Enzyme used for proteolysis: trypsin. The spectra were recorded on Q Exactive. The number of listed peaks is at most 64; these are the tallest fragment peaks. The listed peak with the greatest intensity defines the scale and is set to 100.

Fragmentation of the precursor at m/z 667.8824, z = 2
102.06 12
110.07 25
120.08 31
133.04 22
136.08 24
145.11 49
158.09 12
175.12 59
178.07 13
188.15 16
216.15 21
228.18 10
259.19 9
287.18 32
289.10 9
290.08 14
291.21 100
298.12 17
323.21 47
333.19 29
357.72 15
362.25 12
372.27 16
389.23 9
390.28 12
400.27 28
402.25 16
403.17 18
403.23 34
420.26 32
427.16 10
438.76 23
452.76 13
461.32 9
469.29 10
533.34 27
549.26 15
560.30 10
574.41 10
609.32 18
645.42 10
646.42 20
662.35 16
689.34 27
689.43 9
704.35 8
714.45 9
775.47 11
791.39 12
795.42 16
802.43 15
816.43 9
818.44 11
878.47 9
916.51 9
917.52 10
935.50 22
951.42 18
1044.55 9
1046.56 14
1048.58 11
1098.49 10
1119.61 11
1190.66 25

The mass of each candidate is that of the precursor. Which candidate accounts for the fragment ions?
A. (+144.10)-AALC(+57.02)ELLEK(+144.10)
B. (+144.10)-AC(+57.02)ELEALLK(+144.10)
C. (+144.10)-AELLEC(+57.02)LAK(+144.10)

A, peptide (+144.10)-AALC(+57.02)ELLEK(+144.10).

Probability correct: 0.99
Fragment matches: 102.06 is E immonium, 133.04 is C(cam) immonium, 145.11 is intact tag, 188.15 is a1, 216.15 is b1, 259.19 is a2, 287.18 is b2, 291.21 is y1, 372.27 is a3, 400.27 is b3, 402.25 is y2-H2O, 403.17 is internal LC(+57.02)E, 403.23 is y2-NH3, 420.26 is y2, 533.34 is y3, 560.30 is b4, 646.42 is y4, 689.34 is b5, 775.47 is y5, 802.43 is b6, 935.50 is y6, 1044.55 is b8, 1048.58 is y7, 1119.61 is y8